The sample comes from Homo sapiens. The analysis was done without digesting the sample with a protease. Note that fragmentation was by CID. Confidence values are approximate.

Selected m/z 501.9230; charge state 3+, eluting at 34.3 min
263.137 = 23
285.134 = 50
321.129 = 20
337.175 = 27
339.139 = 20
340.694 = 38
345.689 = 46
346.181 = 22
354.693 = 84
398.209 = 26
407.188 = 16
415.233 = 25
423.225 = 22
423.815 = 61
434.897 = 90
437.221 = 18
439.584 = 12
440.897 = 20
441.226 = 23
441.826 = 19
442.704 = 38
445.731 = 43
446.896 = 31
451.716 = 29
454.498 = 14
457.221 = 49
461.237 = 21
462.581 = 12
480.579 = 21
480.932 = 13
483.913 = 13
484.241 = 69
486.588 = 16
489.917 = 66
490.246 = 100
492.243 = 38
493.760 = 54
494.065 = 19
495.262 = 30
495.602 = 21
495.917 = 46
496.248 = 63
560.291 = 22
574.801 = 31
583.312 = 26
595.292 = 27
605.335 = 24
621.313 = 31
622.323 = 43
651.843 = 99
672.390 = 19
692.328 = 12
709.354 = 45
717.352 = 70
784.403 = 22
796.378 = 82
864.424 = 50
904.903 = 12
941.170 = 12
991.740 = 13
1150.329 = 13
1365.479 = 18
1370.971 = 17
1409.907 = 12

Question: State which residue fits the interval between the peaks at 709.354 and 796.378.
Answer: A gap of 87.024 fits serine (S), residue mass 87.032.

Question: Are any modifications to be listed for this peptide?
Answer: Nope.

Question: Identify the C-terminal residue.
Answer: F (phenylalanine).

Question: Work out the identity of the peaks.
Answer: {"263.137": "y(2)", "622.323": "y(6)", "709.354": "y(7)", "796.378": "y(8)", "583.312": "y(11) 2+", "651.843": "y(12) 2+", "434.897": "y(12) 3+", "339.139": "b(3)", "595.292": "b(5)", "354.693": "b(6) 2+", "398.209": "b(7) 2+", "621.313": "b(12) 2+", "692.328": "y(7)-NH3", "574.801": "y(11)-NH3 2+", "321.129": "b(3)-H2O", "345.689": "b(6)-H2O 2+", "346.181": "b(6)-NH3 2+", "864.424": "b(8)-H2O", "461.237": "b(9)-H2O 2+", "495.917": "p-H2O 3+", "496.248": "p-NH3 3+"}

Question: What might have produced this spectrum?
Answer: SNHQKISSGKSSPF
Confidence: firm